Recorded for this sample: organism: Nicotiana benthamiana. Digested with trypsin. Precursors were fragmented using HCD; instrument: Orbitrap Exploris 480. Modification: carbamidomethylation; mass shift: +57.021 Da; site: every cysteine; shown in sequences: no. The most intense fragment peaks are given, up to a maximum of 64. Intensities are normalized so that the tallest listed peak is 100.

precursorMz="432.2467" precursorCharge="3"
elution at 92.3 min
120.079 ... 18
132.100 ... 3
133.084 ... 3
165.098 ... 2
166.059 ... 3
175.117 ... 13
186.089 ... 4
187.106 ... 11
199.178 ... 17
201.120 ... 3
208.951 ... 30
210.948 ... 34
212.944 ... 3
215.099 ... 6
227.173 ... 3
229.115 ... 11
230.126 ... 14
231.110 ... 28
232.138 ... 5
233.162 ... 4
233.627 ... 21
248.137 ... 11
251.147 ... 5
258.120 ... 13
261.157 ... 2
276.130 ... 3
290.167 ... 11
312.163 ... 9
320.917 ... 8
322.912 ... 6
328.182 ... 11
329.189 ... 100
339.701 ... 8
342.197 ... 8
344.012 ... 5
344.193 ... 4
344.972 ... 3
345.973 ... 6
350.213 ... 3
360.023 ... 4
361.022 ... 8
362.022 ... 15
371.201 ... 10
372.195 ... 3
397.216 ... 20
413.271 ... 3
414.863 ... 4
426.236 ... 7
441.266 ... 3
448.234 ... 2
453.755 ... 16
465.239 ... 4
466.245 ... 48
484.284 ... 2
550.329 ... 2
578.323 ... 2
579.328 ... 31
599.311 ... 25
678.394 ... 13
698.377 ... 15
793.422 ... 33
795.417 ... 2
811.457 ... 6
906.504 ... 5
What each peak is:
m/z 175.117: y1 +R
m/z 232.138: y2 +G
m/z 329.189: y3 +P
m/z 165.098: y3^2+
m/z 466.245: y4 +H
m/z 233.627: y4^2+
m/z 579.328: y5 +L
m/z 290.167: y5^2+
m/z 678.394: y6 +V
m/z 339.701: y6^2+
m/z 793.422: y7 +D
m/z 397.216: y7^2+
m/z 906.504: y8 +I
m/z 453.755: y8^2+
m/z 276.130: b2 +QF
m/z 312.163: y3-NH3
m/z 448.234: y4-H2O
m/z 258.120: b2-H2O
m/z 371.201: b3-H2O
m/z 484.284: b4-H2O
m/z 599.311: b5-H2O
m/z 698.377: b6-H2O
m/z 811.457: b7-H2O
m/z 248.137: a2
m/z 426.236: precursor-H2O^3+
m/z 187.106: internal DV-CO
m/z 199.178: internal II-CO
m/z 201.120: internal ID-CO
m/z 215.099: internal DV
m/z 227.173: internal II
m/z 229.115: internal ID
m/z 233.162: internal FI-CO
m/z 251.147: internal LH
m/z 261.157: internal FI
m/z 328.182: internal IDV
m/z 342.197: internal IID
m/z 350.213: internal VLH
m/z 441.266: internal IIDV
m/z 465.239: internal DVLH
m/z 120.079: imm(F)
Possible peptides: {"QFIIDVLHPGR": "near certain, 99%"}
PTMs: none; Mass error: -0.8 ppm; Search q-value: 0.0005; Observed mass: 1293.718 Da; Order not shown by the fragments: Q1-F2